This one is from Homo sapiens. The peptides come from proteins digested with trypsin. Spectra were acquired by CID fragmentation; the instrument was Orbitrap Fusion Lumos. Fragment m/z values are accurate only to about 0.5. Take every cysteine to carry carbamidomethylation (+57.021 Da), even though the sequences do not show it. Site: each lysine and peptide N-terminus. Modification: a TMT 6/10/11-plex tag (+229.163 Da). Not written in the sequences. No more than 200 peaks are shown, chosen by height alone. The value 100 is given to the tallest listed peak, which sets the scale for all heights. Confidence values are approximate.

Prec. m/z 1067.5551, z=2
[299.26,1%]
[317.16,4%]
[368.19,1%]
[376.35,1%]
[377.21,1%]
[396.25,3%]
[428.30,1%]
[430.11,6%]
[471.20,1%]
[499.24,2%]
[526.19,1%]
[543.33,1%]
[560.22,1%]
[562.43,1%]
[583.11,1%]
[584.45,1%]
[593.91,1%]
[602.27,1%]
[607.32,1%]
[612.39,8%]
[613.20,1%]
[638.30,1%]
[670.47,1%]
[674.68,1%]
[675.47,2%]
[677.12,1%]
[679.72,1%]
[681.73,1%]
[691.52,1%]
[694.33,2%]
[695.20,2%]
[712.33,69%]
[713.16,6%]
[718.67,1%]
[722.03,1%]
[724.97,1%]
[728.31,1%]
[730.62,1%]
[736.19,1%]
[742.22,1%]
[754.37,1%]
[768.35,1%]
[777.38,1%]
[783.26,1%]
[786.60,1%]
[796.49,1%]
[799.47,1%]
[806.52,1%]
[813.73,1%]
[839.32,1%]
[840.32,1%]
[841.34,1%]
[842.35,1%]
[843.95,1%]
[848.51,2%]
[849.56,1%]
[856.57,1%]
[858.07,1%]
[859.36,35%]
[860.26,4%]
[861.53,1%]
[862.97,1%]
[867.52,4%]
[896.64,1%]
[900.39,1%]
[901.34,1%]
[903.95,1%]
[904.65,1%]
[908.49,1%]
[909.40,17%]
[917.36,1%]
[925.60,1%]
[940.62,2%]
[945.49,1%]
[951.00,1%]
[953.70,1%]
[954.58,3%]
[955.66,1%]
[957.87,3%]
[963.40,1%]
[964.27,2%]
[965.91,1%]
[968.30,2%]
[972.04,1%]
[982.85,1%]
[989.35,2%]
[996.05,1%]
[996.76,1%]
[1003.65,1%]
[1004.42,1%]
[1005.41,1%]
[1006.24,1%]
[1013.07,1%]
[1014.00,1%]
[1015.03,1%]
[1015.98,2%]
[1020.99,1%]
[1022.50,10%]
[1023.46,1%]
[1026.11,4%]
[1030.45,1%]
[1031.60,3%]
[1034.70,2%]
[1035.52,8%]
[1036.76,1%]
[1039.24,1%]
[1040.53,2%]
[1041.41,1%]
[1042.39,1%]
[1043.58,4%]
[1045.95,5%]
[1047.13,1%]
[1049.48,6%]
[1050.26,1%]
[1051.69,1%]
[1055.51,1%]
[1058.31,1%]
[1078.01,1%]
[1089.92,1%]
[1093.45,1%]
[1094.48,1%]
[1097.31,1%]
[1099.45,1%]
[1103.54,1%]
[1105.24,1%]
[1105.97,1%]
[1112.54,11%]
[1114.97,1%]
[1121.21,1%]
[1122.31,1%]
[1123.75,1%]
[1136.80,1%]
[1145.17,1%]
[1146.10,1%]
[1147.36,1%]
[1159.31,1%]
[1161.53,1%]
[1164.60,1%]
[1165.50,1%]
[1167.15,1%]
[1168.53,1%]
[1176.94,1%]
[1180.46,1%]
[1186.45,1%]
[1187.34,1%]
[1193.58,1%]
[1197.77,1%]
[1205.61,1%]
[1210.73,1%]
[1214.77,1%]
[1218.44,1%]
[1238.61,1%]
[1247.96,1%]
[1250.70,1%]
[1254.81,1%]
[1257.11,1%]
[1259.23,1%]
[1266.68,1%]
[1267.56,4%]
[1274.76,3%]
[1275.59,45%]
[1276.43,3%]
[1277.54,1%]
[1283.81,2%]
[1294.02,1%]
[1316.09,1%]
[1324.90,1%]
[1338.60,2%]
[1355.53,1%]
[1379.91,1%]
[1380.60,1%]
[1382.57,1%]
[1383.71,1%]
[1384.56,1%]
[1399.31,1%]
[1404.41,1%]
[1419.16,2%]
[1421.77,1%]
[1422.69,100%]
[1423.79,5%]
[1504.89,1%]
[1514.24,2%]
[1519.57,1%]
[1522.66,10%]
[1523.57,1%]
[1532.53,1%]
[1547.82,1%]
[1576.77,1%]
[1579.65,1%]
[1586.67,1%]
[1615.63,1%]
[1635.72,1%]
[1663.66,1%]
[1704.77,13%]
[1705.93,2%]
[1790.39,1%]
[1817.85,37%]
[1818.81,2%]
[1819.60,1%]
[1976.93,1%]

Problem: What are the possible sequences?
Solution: PTALPSASSAYFPGQLPNS (prob. 99%)

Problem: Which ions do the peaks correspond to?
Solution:
y3	317.16
y4	430.11
y7	712.33
y8	859.36
y9	1022.50
y12	1267.56
y15	1522.66
b4	612.39
b7	867.52
b8	954.58
b10	1112.54
b11	1275.59
b12	1422.69
b15	1704.77
b16	1817.85
b4 iso1	613.20
y7 iso1	713.16
y8 iso1	860.26
b8 iso1	955.66
y9 iso1	1023.46
b11 iso1	1276.43
b12 iso1	1423.79
y15 iso1	1523.57
b15 iso1	1705.93
b16 iso1	1818.81

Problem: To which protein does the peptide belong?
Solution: Spindle assembly abnormal protein 6 homolog (SASS6, Q6UVJ0), residues 639 to 657.

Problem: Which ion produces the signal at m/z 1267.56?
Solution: Ion: y12. m/z: 1267.56. Corresponds to the last 12 residues (SSAYFPGQLPNS), charge 1+.